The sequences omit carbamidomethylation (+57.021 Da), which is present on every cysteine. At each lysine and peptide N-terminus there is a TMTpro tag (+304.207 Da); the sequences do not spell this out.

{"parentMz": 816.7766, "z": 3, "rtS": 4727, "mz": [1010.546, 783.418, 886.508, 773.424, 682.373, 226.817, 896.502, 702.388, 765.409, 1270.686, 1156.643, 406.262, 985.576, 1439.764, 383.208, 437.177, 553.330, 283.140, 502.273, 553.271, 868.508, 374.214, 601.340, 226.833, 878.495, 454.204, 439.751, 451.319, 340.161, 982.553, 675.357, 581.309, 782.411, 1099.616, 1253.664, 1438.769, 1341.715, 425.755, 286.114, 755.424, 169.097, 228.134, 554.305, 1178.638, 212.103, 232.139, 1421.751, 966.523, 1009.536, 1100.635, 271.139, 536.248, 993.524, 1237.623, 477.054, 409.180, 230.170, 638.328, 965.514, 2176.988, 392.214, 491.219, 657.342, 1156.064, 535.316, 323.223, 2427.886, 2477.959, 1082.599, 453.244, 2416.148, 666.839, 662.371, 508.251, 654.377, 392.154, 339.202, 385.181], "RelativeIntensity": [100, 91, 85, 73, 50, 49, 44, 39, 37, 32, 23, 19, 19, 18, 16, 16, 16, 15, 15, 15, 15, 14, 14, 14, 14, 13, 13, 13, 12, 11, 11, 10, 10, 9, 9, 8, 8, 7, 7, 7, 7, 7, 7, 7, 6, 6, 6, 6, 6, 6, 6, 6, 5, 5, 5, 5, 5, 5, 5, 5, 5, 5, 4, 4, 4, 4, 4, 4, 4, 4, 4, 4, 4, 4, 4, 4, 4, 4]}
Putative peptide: TFETINPANGNVLATVQAAGR
Confidence: 99%
Modifications: only the fixed ones | Chemical formula: C100[13C]7H175N29[15N]2O34 | Error: -0.6 ppm | Backbone bonds with an ion: 18 of 20 | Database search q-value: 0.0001 | Observed mass: 2447.308 Da
Peak assignments: 169.097 [int PA] | 212.103 [int NP] | 228.134 [int IN] | 232.139 [y2] | 271.139 [int GNV] | 283.140 [int NPA] | 286.114 [int NGN] | 340.161 [int PANG] | 374.214 [y4] | 385.181 [int NGNV] | 406.262 [b1] | 454.204 [int PANGN] | 502.273 [y5] | 535.316 [b2-18] | 553.271 [int PANGNV] | 553.330 [b2] | 601.340 [y6] | 654.377 [a3] | 682.373 [b3] | 702.388 [y7] | 755.424 [a4] | 765.409 [b4-18] | 773.424 [y8] | 783.418 [b4] | 868.508 [a5] | 878.495 [b5-18] | 886.508 [y9] | 896.502 [b5] | 982.553 [a6] | 985.576 [y10] | 993.524 [b6-17] | 1010.546 [b6] | 1082.599 [y11-17] | 1099.616 [y11] | 1156.643 [y12] | 1178.638 [b8] | 1253.664 [y13-17] | 1270.686 [y13] | 1341.715 [y14] | 1421.751 [y15-17] | 1438.769 [y15]

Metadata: Peptides were generated by digestion with trypsin. The data come from Orbitrap Fusion Lumos.